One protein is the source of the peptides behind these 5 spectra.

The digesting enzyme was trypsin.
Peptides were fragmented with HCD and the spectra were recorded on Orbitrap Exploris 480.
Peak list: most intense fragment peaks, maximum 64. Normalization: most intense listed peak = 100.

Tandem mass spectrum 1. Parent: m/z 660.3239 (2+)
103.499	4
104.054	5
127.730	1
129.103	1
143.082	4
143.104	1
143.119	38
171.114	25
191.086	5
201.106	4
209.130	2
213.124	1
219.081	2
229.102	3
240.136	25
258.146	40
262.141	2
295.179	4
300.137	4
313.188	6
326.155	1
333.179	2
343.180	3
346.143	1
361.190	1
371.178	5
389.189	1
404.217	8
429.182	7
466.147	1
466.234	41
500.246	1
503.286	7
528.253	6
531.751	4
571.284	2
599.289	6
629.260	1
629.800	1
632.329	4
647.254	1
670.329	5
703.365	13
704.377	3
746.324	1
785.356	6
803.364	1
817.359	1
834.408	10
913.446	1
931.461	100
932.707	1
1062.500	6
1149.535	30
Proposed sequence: AVSMPMAEVAADK
Estimated probability: 0.99
Explained peaks: 104.054 -> immonium M; 129.103 -> y1-H2O; 143.082 -> internal-AA; 143.119 -> a2; 171.114 -> b2; 191.086 -> internal-SM-CO; 201.106 -> internal-MP-CO; 219.081 -> internal-SM; 229.102 -> internal-MP; 240.136 -> b3-H2O; 258.146 -> b3; 262.141 -> y2; 300.137 -> internal-PMA; 333.179 -> y3; 343.180 -> y7-H2O(2+); 361.190 -> a4; 371.178 -> b4-H2O; 389.189 -> b4; 404.217 -> y4; 429.182 -> internal-PMAE; 466.234 -> y9(2+); 503.286 -> y5; 528.253 -> internal-PMAEV; 531.751 -> y10(2+); 599.289 -> internal-PMAEVA; 632.329 -> y6; 703.365 -> y7; 817.359 -> b8; 834.408 -> y8; 913.446 -> y9-H2O; 931.461 -> y9; 1062.500 -> y10; 1149.535 -> y11

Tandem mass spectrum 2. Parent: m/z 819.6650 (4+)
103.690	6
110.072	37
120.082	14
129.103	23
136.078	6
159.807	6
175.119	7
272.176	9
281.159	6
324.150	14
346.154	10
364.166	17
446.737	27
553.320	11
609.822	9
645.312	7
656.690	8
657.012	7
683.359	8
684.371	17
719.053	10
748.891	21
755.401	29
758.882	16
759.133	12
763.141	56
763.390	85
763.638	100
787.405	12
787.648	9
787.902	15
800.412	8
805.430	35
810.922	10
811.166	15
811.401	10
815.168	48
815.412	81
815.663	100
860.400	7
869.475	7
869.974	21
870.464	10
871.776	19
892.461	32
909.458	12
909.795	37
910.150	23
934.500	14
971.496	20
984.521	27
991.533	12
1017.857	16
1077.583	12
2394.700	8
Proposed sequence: EPHWLSQEDSVTEKLMFQVVHAMHLAGR
Estimated probability: 0.99
Explained peaks: 110.072 -> immonium H; 120.082 -> immonium F; 175.119 -> y1; 346.154 -> b3-H2O; 364.166 -> b3; 446.737 -> y8(2+); 553.320 -> y5; 609.822 -> y11(2+); 645.312 -> b5-H2O; 656.690 -> y17(3+); 683.359 -> y12(2+); 684.371 -> y6; 748.891 -> y13(2+); 755.401 -> y7; 763.141 -> y26(4+); 763.390 -> y26(4+) 13C; 763.638 -> y26(4+) 13C2; 787.405 -> y27(4+); 805.430 -> y14(2+); 815.168 -> parent-H2O(4+); 815.412 -> parent-NH3(4+); 815.663 -> parent-NH3(4+) 13C; 860.400 -> b7-H2O; 869.475 -> y15(2+); 871.776 -> y23(3+); 892.461 -> y8; 909.458 -> y24(3+); 909.795 -> y24(3+) 13C; 971.496 -> y25(3+); 984.521 -> y17(2+); 991.533 -> y9; 1077.583 -> y19(2+)

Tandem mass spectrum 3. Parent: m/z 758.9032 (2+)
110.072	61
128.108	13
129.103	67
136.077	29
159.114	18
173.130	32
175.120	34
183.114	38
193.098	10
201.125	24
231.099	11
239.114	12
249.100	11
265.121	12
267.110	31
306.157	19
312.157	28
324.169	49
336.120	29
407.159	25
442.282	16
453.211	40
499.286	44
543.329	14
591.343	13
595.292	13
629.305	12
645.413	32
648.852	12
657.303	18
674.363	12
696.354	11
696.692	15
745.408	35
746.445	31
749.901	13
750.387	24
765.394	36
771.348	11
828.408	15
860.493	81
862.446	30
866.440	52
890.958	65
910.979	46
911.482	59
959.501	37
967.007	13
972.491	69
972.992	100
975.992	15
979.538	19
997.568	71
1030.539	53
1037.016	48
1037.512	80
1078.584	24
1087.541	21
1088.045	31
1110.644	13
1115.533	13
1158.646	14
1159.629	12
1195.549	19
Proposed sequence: GYDALHNTPLFIR
Estimated probability: 0.99
Explained peaks: 110.072 -> immonium H; 136.077 -> immonium Y; 175.120 -> y1; 193.098 -> a2; 336.120 -> b3; 407.159 -> b4; 499.286 -> y8(2+); 591.343 -> y10(2+); 629.305 -> a6; 645.413 -> y5; 648.852 -> y11(2+); 657.303 -> b6; 749.901 -> parent-H2O(2+); 750.387 -> parent-NH3(2+); 771.348 -> b7; 860.493 -> y7; 997.568 -> y8; 1110.644 -> y9
Probably co-isolated: SVHEPMYTGLKAVDAMTPIGR, charge 3, m/z 758.39; its peaks: 324.169 -> b3; 442.282 -> y4; 453.211 -> b4; 543.329 -> y5; 745.408 -> y7; 959.501 -> y9; 1030.539 -> y10

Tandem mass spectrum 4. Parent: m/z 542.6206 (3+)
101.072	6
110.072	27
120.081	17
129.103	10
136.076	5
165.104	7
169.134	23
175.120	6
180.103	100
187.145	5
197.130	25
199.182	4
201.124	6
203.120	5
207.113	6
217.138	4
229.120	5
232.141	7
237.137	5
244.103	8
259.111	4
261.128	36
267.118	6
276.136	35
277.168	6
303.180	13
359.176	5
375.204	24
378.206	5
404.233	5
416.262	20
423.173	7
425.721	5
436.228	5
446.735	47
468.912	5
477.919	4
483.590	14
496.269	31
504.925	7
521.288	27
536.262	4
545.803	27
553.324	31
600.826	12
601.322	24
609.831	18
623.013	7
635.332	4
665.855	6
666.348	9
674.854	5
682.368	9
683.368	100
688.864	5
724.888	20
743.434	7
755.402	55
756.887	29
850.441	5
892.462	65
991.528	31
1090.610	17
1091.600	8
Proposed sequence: LM[Oxidation]FQVVHAMHLAGR
Estimated probability: 0.99
Explained peaks: 101.072 -> immonium Q; 110.072 -> immonium H; 120.081 -> immonium F; 175.120 -> y1; 197.130 -> b2-CH4SO; 232.141 -> y2; 237.137 -> internal-VH; 261.128 -> b2; 276.136 -> internal-FQ; 277.168 -> y5(2+); 303.180 -> y3; 375.204 -> internal-FQV; 378.206 -> y7(2+); 416.262 -> y4; 423.173 -> internal-M[Oxidation]FQ; 436.228 -> b7(2+); 446.735 -> y8(2+); 496.269 -> y9(2+); 504.925 -> y13(3+); 521.288 -> parent-CH4SO(3+); 536.262 -> b4; 545.803 -> y10(2+); 553.324 -> y5; 601.322 -> y11-NH3(2+); 609.831 -> y11(2+); 635.332 -> b5; 674.854 -> y12-NH3(2+); 683.368 -> y12(2+); 724.888 -> y13-CH4SO(2+); 755.402 -> y7; 756.887 -> y13(2+); 892.462 -> y8; 991.528 -> y9; 1090.610 -> y10

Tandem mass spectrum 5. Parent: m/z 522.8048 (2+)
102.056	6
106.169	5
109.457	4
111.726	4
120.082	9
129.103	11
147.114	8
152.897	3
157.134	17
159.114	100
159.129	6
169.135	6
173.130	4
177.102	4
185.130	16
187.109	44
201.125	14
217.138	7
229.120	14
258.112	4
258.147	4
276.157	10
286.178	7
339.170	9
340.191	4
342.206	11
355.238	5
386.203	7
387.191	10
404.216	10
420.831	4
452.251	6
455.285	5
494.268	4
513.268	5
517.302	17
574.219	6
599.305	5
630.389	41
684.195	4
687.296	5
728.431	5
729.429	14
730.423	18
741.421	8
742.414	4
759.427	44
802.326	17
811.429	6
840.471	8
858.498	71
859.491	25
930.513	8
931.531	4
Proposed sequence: SVVELLQEK
Estimated probability: 0.99
Explained peaks: 102.056 -> immonium E; 129.103 -> y1-H2O; 147.114 -> y1; 159.114 -> a2; 187.109 -> b2; 201.125 -> internal-VE-CO; 229.120 -> internal-VE; 258.112 -> internal-QE; 258.147 -> y2-H2O; 276.157 -> y2; 286.178 -> b3; 342.206 -> internal-VEL; 355.238 -> internal-LLQ; 386.203 -> y3-H2O; 387.191 -> y3-NH3; 404.216 -> y3; 517.302 -> y4; 630.389 -> y5; 741.421 -> y6-H2O; 759.427 -> y6; 858.498 -> y7

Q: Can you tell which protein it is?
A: 4Fe-4S dicluster domain-containing protein (C3Y92_00575, A0A4V0YQC4, Solidesulfovibrio carbinolicus).

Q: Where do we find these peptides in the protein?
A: GYDALHNTPLFIR (27-39), SVVELLQEK (80-88), AVSMPMAEVAADK (143-155), EPHWLSQEDSVTEKLMFQVVHAMHLAGR (235-262), LMFQVVHAMHLAGR (249-262).

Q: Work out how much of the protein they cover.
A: Covered: 63 of 323 residues = 20%.